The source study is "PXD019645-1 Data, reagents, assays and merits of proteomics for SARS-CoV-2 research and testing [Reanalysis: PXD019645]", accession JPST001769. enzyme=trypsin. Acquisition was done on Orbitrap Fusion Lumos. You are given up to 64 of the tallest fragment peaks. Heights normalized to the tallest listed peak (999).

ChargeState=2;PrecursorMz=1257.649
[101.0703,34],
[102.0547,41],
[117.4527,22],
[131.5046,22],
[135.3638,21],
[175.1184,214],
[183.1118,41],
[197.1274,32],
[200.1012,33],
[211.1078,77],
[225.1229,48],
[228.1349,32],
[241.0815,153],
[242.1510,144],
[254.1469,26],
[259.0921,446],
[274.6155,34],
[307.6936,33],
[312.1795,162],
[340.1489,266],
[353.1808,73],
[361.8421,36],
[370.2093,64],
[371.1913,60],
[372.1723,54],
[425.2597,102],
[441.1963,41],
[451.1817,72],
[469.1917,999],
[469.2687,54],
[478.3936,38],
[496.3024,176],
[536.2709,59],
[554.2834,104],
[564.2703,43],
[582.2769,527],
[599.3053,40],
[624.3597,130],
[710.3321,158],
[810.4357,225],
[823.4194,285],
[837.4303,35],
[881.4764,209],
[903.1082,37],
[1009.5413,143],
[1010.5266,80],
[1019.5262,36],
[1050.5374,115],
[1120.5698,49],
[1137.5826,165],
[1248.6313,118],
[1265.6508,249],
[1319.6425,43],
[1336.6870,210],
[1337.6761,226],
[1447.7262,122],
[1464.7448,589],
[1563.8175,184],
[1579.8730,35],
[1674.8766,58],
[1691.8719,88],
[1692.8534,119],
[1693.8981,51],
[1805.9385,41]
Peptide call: [-17.0265]-QVEELQLQVQAQQQAWQALHR 99%
Calculated monoisotopic mass: 2513.2775 Da
Share of listed intensity explained: 85%
Bonds covered: 19 of 20
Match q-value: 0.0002
Residues the ladder does not order: Q1-V2
Peak assignments:
101.0703	imm(Q)
102.0547	imm(E)
175.1184	y1
183.1118	a2
200.1012	internal-QA
211.1078	b2
228.1349	internal-QV
241.0815	internal-EE-H2O
242.1510	internal-LQ
259.0921	internal-EE
312.1795	y2
340.1489	b3
353.1808	internal-ELQ-H2O
370.2093	internal-QLQ
371.1913	internal-ELQ
425.2597	y3
441.1963	a4
451.1817	b4-H2O
469.1917	b4
496.3024	y4
554.2834	a5
564.2703	b5-H2O
582.2769	b5
624.3597	y5
710.3321	b6
810.4357	y6
823.4194	b7
881.4764	y7
1009.5413	y8
1050.5374	b9
1120.5698	y9-NH3
1137.5826	y9
1248.6313	precursor-H2O²⁺
1265.6508	y10
1319.6425	y11-NH3
1336.6870	y11
1447.7262	y12-NH3
1464.7448	y12
1563.8175	y13
1691.8719	y14